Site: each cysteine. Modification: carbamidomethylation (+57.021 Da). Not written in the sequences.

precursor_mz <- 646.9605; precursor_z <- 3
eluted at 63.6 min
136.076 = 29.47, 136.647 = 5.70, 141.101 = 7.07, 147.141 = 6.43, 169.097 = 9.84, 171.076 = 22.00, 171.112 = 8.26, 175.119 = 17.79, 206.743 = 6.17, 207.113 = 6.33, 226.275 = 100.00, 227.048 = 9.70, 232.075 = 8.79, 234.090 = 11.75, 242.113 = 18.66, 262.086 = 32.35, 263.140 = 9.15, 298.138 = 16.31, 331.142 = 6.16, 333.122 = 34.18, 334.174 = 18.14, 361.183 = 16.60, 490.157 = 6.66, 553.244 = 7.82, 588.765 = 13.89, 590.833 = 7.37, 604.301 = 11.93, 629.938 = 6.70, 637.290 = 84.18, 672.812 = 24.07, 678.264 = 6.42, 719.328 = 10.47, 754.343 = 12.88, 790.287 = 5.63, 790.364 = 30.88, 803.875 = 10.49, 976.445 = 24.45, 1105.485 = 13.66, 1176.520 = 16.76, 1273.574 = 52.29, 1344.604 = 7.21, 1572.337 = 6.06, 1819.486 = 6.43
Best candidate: TCAVYAPAEWADKDADR
Reliability: secure
Not ruled out: n/a
PTMs: only the fixed ones; Precursor error: +1.0 ppm; Matched intensity: 71%; Bond coverage: 13 of 16; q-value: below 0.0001; Organism: Chlamydomonas reinhardtii; Neutral mass: 1937.860 Da; Residues the ladder does not order: T1-C2, K13-D14, A15-D16
Fragment annotation:
136.076 = 29.47 = immonium Y, 136.647 = 5.70 = none, 141.101 = 7.07 = int AP-CO, 147.141 = 6.43 = none, 169.097 = 9.84 = int AP, 171.076 = 22.00 = none, 171.112 = 8.26 = int AV, 175.119 = 17.79 = y1, 206.743 = 6.17 = none, 207.113 = 6.33 = none, 226.275 = 100.00 = none, 227.048 = 9.70 = none, 232.075 = 8.79 = int CA, 234.090 = 11.75 = a2, 242.113 = 18.66 = none, 262.086 = 32.35 = b2, 263.140 = 9.15 = int VY, 298.138 = 16.31 = int PAE, 331.142 = 6.16 = int CAV, 333.122 = 34.18 = b3, 334.174 = 18.14 = int AVY, 361.183 = 16.60 = y3, 490.157 = 6.66 = none, 553.244 = 7.82 = y9++, 588.765 = 13.89 = y10++, 590.833 = 7.37 = none, 604.301 = 11.93 = y5, 629.938 = 6.70 = none, 637.290 = 84.18 = y11++, 672.812 = 24.07 = y12++, 678.264 = 6.42 = none, 719.328 = 10.47 = y6, 754.343 = 12.88 = y13++, 790.287 = 5.63 = none, 790.364 = 30.88 = y7, 803.875 = 10.49 = y14++, 976.445 = 24.45 = y8, 1105.485 = 13.66 = y9, 1176.520 = 16.76 = y10, 1273.574 = 52.29 = y11, 1344.604 = 7.21 = y12, 1572.337 = 6.06 = none, 1819.486 = 6.43 = none

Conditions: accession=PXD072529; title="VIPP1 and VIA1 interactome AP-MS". The study covers Synechocystis sp. PCC 6803 and Chlamydomonas reinhardtii. Sample conditions: extract: co-immunoprecipitation eluate, in-gel trypsin digest. The protease used was trypsin. MS/MS fragmentation: HCD.